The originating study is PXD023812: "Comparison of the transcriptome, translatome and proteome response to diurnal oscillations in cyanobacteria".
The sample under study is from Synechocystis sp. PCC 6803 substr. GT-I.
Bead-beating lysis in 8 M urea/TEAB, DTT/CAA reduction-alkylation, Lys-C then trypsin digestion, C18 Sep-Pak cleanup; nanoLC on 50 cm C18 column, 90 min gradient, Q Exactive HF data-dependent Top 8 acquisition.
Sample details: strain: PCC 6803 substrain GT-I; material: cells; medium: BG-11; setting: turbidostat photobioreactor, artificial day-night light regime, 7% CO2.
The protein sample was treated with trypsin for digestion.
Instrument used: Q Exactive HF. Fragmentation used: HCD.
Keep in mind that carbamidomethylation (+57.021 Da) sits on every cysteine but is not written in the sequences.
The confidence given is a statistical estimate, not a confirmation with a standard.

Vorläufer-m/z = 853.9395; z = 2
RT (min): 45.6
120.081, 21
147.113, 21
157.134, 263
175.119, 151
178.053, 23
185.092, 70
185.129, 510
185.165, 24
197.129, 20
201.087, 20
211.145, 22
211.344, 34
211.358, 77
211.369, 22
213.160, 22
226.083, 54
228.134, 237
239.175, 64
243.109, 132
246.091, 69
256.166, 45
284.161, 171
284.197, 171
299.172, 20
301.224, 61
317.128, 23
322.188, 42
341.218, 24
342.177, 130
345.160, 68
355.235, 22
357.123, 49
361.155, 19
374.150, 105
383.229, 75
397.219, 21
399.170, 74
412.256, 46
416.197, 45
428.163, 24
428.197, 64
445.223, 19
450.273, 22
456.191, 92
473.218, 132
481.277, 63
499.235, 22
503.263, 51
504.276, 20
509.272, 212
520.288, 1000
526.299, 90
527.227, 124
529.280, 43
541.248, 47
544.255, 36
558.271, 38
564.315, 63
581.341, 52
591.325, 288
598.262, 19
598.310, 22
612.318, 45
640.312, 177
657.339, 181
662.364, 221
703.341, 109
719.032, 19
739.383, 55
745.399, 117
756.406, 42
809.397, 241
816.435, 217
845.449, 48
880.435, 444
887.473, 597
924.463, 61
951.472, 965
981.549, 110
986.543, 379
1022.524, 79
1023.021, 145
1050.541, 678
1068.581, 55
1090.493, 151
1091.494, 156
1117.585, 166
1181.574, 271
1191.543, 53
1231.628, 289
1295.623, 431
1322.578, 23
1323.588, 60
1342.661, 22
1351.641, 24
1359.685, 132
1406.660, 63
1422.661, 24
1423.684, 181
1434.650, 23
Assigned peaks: 175.119 (y1 +R) | 322.188 (y2 +F) | 520.288 (y4 +PT) | 591.325 (y5 +A) | 662.364 (y6 +A) | 809.397 (y7 +M(ox)) | 880.435 (y8 +A) | 951.472 (y9 +A) | 1050.541 (y10 +V) | 1181.574 (y11 +M) | 1295.623 (y12 +N) | 1423.684 (y13 +Q) | 185.129 (b2 +AL) | 284.197 (b3 +V) | 412.256 (b4 +Q) | 526.299 (b5 +N) | 657.339 (b6 +M) | 756.406 (b7 +V) | 503.263 (y4-NH3) | 745.399 (y7-CH4SO) | 816.435 (y8-CH4SO) | 887.473 (y9-CH4SO) | 986.543 (y10-CH4SO) | 1117.585 (y11-CH4SO) | 1231.628 (y12-CH4SO) | 1359.685 (y13-CH4SO) | 1406.660 (y13-NH3) | 703.341 (y13-H2O++) | 509.272 (b5-NH3) | 640.312 (b6-NH3) | 739.383 (b7-NH3) | 157.134 (a2) | 185.165 (internal LV-CO) | 213.160 (internal LV) | 228.134 (internal VQ) | 243.109 (internal QN) | 246.091 (internal NM) | 341.218 (internal LVQ) | 342.177 (internal VQN) | 345.160 (internal NMV) | 361.155 (internal AAM(ox)A) | 374.150 (internal QNM) | 416.197 (internal NMVA) | 473.218 (internal VQNM) | 120.081 (imm F)
Leading candidate: ALVQNMVAAM(ox)AAPTFR (near certain)
Elemental formula: C74H123N21O21S2 | Matched intensity: 77% | Backbone bonds with an ion: 13 of 15 | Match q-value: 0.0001